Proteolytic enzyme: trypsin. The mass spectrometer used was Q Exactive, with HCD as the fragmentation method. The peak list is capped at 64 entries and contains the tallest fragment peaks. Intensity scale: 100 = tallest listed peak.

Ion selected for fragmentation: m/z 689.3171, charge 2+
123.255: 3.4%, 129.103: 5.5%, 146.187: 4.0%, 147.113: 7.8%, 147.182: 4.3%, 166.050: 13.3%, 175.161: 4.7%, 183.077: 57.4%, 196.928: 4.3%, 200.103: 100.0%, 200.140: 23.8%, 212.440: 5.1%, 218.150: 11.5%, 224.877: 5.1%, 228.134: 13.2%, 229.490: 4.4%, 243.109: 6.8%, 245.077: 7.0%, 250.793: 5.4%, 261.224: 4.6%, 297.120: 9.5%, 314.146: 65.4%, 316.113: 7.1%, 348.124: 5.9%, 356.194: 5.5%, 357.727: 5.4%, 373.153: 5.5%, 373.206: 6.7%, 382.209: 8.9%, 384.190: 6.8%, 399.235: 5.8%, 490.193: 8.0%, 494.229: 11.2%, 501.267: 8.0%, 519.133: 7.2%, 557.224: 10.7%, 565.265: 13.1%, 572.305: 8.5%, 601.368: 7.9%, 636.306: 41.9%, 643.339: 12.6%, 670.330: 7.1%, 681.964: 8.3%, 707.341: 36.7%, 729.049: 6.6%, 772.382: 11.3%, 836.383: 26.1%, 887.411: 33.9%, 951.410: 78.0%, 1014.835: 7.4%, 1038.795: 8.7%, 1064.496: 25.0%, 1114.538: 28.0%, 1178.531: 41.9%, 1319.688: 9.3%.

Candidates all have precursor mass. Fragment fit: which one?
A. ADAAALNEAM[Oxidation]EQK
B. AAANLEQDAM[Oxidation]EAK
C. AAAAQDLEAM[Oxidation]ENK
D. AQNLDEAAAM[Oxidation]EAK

AQNLDEAAAM[Oxidation]EAK, labeled D. b and y ions matched to peaks: 1 for A, 4 for B, 1 for C and 12 for D.

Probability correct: 0.99
Fragment matches:
129.103: y1-H2O
147.113: y1
183.077: b2-NH3
200.103: b2
200.140: y2-H2O
218.150: y2
228.134: int. NL
243.109: int. QN
245.077: int. DE
297.120: b3-NH3
314.146: b3
316.113: int. DEA
348.124: int. AM[Oxidation]E
356.194: int. QNL
494.229: y4
501.267: y5-CH4SO
565.265: y5
572.305: y6-CH4SO
636.306: y6
643.339: y7-CH4SO
707.341: y7
772.382: y8-CH4SO
836.383: y8
887.411: y9-CH4SO
951.410: y9
1064.496: y10
1114.538: y11-CH4SO
1178.531: y11